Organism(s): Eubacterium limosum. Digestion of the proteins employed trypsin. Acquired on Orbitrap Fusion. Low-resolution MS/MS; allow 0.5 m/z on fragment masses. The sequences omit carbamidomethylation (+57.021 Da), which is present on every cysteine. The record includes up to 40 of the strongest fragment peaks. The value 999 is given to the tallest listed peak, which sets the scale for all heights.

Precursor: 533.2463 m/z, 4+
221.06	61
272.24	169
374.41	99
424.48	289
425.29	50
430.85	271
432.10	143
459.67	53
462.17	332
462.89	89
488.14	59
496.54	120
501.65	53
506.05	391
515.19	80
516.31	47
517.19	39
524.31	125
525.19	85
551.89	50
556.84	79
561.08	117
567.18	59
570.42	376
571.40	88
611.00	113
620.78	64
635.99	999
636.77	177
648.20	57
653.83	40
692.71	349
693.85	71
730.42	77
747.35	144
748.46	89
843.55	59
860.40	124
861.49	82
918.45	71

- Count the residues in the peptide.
  It contains 18 residues.

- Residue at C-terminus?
  Arginine (R).

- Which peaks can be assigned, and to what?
  - y2, 272.24
- y10^3, 424.48
- b8^2, 430.85
- y11^3, 462.17
- b9^2, 496.54
- y8^2, 506.05
- b5-H2O, 515.19
- y4, 524.31
- b10-H2O^2, 551.89
- b10^2 or y14-H2O^3, 561.08
- y9^2, 570.42
- y15^3, 611.00
- y10^2, 635.99
- b6, 648.20
- y11^2, 692.71
- b7, 747.35
- b8, 860.40
- b8 13C, 861.49

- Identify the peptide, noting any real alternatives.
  {"GNEMTDVLMEFPELHDPR": "99%"}

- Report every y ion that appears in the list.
  y2, y4, y8, y9, y10, y11 and y15.

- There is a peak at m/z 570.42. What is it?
  The peak at m/z 570.42 is assigned to y9^2, which represents the last 9 residues (EFPELHDPR), charge 2+.

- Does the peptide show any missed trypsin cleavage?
  None present.